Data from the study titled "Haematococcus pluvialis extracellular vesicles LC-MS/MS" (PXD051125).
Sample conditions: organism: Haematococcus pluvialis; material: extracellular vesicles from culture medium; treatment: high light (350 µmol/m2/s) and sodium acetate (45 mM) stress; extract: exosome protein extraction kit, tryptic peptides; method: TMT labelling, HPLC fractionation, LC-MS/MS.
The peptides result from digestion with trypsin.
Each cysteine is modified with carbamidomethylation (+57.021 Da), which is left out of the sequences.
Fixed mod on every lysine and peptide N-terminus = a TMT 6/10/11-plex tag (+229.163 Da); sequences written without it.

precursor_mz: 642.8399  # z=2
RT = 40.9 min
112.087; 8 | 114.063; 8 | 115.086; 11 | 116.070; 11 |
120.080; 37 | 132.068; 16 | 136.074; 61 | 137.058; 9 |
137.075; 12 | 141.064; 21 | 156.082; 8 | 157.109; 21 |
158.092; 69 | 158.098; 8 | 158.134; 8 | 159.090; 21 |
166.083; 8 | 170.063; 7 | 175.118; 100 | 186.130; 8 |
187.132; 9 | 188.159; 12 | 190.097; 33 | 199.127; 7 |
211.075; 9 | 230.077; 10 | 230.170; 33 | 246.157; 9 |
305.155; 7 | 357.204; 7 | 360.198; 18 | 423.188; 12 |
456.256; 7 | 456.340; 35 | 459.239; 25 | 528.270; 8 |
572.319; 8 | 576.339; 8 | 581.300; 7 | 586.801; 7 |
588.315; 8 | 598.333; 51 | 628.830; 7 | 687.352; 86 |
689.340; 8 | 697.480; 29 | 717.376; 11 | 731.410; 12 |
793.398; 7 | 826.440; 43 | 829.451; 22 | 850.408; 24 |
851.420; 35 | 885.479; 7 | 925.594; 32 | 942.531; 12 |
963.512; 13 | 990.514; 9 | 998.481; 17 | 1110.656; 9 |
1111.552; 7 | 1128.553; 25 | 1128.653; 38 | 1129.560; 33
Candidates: {"GGDIDYLFR": "confident"}
Theoretical neutral mass: 1283.6713 Da; Explained intensity: 49%; Protein match: BPI/LBP/CETP N-terminal domain protein (HaLaN_04885, A0A699YK95); Position in protein: 148-156; Neutral mass: 1283.665 Da; Cleavage: one end was not made by the enzyme
Identified fragments: 112.087 imm(R-NH3), 120.080 imm(F), 136.074 imm(Y), 137.075 imm(Y) 13C, 157.109 y1-H2O, 158.092 y1-NH3, 175.118 y1, 230.170 intact tag, 305.155 y2-NH3, 459.239 b3, 572.319 b4, 581.300 y4-NH3, 598.333 y4, 687.352 b5, 826.440 y6, 850.408 b6, 963.512 b7, 998.481 y8